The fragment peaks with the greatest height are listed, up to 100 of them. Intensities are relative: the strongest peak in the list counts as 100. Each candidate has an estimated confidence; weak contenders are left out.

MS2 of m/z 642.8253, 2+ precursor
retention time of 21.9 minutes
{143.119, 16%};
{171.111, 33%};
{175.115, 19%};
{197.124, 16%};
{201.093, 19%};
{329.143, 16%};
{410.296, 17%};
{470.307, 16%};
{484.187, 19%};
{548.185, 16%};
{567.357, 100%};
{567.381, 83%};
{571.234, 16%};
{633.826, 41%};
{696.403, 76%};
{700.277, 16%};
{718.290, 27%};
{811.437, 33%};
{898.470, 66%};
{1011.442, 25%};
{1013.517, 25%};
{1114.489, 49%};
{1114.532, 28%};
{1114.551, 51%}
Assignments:
* 175.115 = y1 +R
* 470.307 = y4 +PVV
* 567.357 = y5 +P
* 696.403 = y6 +E
* 811.437 = y7 +D
* 898.470 = y8 +S
* 1114.532 = y10 +TD
* 171.111 = b2 +AV
* 718.290 = b7
* 571.234 = b6-H2O
* 700.277 = b7-H2O
* 143.119 = a2
* 633.826 = p-H2O++
First choice: AVTDSDEPPVVR (0.99)
Modified residues: none
Formula: C54H89N15O21
Bonds covered: 7 of 11
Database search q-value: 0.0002
Protein: Tryptophan--tRNA ligase (trpS, P67589)
Protein positions: 223-234
Order not shown by the fragments: A1-V2, T3-D4, P9-V11

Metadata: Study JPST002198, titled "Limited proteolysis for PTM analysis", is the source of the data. A mycobacterial DNA-binding protein with a long lysine-rich intrinsically disordered region was analysed for post-translational modifications by limited trypsin proteolysis. The native mycobacterial protein was compared with a recombinant version expressed in E. coli, which lacked the lysine methylation. Cleaved with trypsin. Mass spectrometer: TripleTOF 5600.